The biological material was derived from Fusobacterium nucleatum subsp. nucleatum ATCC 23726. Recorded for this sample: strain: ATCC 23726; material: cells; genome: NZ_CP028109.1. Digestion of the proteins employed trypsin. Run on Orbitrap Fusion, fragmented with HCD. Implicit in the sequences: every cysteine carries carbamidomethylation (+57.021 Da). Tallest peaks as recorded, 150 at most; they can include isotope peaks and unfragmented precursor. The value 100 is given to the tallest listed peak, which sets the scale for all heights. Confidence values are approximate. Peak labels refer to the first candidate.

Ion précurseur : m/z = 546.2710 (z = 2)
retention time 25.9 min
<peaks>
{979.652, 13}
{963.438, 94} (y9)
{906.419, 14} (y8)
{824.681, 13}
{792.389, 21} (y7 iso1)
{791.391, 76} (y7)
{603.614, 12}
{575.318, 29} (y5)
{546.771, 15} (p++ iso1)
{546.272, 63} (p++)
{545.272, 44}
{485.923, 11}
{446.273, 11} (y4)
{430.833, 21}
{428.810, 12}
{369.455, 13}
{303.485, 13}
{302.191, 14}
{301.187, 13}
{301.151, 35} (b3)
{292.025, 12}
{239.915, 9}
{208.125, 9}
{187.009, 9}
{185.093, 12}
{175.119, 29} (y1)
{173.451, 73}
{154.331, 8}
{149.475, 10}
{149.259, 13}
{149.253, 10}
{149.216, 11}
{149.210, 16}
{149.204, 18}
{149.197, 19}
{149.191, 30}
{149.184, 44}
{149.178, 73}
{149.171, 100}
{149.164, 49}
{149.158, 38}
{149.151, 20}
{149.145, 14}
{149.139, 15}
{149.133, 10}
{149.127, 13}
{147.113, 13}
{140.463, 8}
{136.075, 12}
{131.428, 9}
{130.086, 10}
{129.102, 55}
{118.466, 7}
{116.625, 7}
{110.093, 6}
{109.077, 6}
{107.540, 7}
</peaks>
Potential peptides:
- KGN[Deamidated]TDEAISR, 99%
Modified residues: deamidation on N3 | Elemental formula: C43H74N14O19 | Calculated mass: 1090.5255 Da | Error: +1.8 ppm | Matched intensity: 29% | Cleavages seen: 6 of 9 | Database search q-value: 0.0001 | Organism: Fusobacterium nucleatum